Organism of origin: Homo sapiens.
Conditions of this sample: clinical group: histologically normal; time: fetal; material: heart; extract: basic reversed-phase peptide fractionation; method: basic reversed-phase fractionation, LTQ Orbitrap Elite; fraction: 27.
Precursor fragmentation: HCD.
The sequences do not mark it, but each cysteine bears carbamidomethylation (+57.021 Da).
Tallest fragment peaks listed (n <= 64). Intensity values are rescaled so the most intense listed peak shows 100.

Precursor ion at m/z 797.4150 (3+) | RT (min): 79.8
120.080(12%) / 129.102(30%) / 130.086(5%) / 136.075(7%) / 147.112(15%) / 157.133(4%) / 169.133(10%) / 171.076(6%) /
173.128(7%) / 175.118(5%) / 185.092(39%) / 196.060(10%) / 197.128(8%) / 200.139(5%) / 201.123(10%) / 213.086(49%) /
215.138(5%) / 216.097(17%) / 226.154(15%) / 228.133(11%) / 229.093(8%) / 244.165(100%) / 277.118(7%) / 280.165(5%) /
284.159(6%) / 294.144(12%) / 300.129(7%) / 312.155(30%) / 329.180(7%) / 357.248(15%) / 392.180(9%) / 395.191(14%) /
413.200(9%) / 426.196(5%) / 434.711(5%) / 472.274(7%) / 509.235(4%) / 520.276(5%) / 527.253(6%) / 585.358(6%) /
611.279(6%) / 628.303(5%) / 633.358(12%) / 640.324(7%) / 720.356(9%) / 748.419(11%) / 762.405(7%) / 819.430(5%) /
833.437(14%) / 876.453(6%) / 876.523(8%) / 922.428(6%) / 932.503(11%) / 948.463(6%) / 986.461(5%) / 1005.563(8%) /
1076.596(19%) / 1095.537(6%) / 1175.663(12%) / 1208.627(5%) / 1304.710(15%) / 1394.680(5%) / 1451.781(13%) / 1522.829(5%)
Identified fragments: 147.112: y1, 244.165: y2, 357.248: y3, 472.274: y4, 585.358: y5, 748.419: y6, 876.523: y7, 1005.563: y8, 1076.596: y9, 1175.663: y10, 1304.710: y11, 1451.781: y12, 1522.829: y13, 932.503: y16^2, 213.086: b2, 312.155: b3, 413.200: b4, 527.253: b5, 640.324: b6, 129.102: y1-H2O, 130.086: y1-NH3, 226.154: y2-H2O, 294.144: b3-H2O, 395.191: b4-H2O, 509.235: b5-H2O, 922.428: b9-NH3, 185.092: a2, 284.159: a3, 169.133: int(PV-CO), 173.128: int(VT-CO), 197.128: int(PV), 200.139: int(NL-CO), 201.123: int(VT), 216.097: int(TN), 228.133: int(NL), 229.093: int(NN), 277.118: int(FE), 300.129: int(NNA), 329.180: int(TNL), 392.180: int(YLD), 520.276: int(KYLD), 120.080: immonium F, 136.075: immonium Y
Best candidate: DPVTNLNNAFEVAEKYLDIPK
Reliability: very strong, 99%
Mods: none; Molecular formula: C108H168N26O35; Precursor error: +2.8 ppm; Explained intensity: 82%; Source protein: Alpha-actinin-4 (ACTN4, O43707); Protein positions: 219-239; Protein's organism: Homo sapiens; Order not shown by the fragments: D1-P2